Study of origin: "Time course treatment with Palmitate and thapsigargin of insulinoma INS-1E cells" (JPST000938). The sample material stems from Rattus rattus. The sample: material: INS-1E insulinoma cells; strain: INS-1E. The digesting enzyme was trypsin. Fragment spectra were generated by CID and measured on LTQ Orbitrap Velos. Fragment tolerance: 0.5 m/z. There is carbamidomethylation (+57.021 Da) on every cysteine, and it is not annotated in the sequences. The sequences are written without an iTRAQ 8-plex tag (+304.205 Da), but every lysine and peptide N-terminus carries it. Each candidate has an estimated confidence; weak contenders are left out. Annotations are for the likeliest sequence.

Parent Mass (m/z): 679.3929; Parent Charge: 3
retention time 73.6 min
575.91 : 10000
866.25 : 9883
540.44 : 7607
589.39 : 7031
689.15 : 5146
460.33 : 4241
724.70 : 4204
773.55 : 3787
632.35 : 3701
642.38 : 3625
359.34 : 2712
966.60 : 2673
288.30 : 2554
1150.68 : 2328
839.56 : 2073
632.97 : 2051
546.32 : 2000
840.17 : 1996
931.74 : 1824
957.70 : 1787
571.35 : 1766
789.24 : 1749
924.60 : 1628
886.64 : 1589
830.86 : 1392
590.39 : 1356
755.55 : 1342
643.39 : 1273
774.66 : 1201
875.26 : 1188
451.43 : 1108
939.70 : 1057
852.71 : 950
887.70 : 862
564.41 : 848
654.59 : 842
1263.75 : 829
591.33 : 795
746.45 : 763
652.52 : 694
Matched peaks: 288.30 = y2 | 359.34 = y3 | 460.33 = y4 | 589.39 = y5 | 773.55 = y7 | 886.64 = y8 | 957.70 = y9 | 652.52 = b3 | 852.71 = b5 | 966.60 = b6 | 540.44 = b7(2+) | 1150.68 = b8 | 575.91 = b8(2+) | 1263.75 = b9 | 632.35 = b9(2+) | 689.15 = b10(2+) | 724.70 = b11(2+) | 789.24 = b12(2+) | 839.56 = b13(2+) | 875.26 = b14(2+) | 931.74 = b15(2+) | 571.35 = y5-H2O | 755.55 = y7-H2O | 866.25 = b14-H2O(2+) | 590.39 = y5 M+1 | 887.70 = y8 M+1
Potential peptides: {"LAYAENIALLAETALR": "99%"}
Modified residues: only the fixed ones